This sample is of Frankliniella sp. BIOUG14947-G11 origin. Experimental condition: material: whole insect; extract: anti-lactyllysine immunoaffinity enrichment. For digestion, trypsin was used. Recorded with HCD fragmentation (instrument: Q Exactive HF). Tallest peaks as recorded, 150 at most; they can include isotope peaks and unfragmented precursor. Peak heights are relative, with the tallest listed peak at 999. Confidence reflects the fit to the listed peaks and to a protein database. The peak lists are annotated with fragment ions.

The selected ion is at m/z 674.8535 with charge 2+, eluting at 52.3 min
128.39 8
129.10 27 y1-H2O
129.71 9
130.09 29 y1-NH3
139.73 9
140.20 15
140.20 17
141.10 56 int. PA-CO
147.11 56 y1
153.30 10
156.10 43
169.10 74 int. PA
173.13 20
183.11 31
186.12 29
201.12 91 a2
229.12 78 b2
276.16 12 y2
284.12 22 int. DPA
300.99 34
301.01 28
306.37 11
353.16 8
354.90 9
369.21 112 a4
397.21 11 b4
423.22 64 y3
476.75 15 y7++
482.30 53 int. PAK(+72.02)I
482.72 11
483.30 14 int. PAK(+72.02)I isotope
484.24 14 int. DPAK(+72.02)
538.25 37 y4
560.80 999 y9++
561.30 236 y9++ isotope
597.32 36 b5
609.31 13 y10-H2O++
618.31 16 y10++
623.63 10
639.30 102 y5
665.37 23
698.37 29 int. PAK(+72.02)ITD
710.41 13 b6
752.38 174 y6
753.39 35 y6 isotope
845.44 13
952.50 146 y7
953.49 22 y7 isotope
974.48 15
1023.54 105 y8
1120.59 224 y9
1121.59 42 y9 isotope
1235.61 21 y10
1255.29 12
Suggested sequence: LDPAK(+72.02)ITDFEK
Posterior probability: 90%
Also possible: nothing close
Modifications: lactylation on K5 | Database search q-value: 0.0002